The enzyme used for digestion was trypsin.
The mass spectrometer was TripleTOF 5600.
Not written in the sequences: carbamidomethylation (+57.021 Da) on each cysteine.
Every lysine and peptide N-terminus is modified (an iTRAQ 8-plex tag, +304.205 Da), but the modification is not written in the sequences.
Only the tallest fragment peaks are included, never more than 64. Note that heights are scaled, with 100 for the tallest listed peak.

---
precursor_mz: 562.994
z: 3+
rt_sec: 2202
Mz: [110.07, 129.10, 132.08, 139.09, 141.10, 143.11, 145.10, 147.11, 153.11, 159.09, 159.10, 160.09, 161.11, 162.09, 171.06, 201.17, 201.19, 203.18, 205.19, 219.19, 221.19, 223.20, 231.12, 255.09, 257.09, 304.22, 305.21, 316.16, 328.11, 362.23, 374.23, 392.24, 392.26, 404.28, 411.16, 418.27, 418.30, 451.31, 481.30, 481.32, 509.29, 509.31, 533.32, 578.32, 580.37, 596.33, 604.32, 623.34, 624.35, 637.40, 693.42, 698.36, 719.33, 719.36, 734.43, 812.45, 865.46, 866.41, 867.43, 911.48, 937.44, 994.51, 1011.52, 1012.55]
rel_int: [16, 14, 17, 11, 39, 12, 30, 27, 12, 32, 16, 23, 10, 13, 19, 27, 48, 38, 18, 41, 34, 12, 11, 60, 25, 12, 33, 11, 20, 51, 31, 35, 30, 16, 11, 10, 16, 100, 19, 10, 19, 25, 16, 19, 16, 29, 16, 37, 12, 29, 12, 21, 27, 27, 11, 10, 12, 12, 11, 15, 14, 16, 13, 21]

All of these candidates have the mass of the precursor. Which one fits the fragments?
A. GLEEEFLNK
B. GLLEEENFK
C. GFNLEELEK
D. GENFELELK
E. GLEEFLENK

GFNLEELEK, option C. In terms of matched b and y ions, the counts are 2 for A, 2 for B, 7 for C, 3 for D and 2 for E.

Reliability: 0.90
Fragment ions: y1 at 451.31 | y2 at 580.37 | b1 at 362.23 | b2 at 509.31 | b3 at 623.34 | b5 at 865.46 | b6 at 994.51 | tag ion at 305.21